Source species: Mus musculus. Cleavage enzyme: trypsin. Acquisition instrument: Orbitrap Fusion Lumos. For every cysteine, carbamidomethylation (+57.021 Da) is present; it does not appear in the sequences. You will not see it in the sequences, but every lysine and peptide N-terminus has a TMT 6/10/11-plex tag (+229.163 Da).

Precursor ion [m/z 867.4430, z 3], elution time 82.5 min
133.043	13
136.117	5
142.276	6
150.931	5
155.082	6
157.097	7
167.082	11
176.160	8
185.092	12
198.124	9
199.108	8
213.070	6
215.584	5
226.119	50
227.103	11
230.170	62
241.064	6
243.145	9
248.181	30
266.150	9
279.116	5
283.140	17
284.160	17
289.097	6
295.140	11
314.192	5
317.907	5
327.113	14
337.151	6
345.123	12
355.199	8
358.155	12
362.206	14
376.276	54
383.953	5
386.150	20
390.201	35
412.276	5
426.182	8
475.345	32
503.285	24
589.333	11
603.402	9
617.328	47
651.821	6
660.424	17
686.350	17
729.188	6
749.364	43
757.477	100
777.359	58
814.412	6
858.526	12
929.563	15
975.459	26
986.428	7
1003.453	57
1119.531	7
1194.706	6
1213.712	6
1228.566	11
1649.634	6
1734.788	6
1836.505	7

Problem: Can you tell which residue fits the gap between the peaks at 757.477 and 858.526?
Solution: The residue matching the gap of 101.049 is threonine (T), residue mass 101.048.

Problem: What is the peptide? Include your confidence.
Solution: CLNCPEPQCPSVATPGQVK, 99%

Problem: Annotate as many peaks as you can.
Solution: 133.04 -> C(cam) immonium | 155.08 -> internal-PG | 157.10 -> internal-PS-CO | 167.08 -> internal-PS-H2O | 185.09 -> internal-PS | 198.12 -> internal-PQ-CO | 199.11 -> internal-TP | 226.12 -> internal-PQ | 227.10 -> internal-PE | 230.17 -> cleaved tag | 266.15 -> internal-PSV-H2O | 283.14 -> internal-PGQ | 284.16 -> internal-PSV | 289.10 -> internal-QC | 327.11 -> internal-CPS-H2O | 345.12 -> internal-CPS | 355.20 -> internal-PSVA | 362.21 -> a1+ | 376.28 -> y1+ | 386.15 -> internal-PQC | 390.20 -> b1+ | 475.35 -> y2+ | 503.29 -> b2+ | 589.33 -> a3+ | 603.40 -> y3+ | 617.33 -> b3+ | 660.42 -> y4+ | 749.36 -> a4+ | 757.48 -> y5+ | 777.36 -> b4+ | 858.53 -> y6+ | 929.56 -> y7+ | 975.46 -> a6+ | 986.43 -> b6-NH3+ | 1003.45 -> b6+ | 1194.71 -> y10-H2O+ | 1228.57 -> b8+

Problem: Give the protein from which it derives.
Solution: E3 ubiquitin-protein ligase RNF14 (Rnf14, Q9JI90), residues 263 to 281.

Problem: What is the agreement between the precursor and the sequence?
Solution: The computed m/z is 867.4394; the error is therefore +4.2 ppm.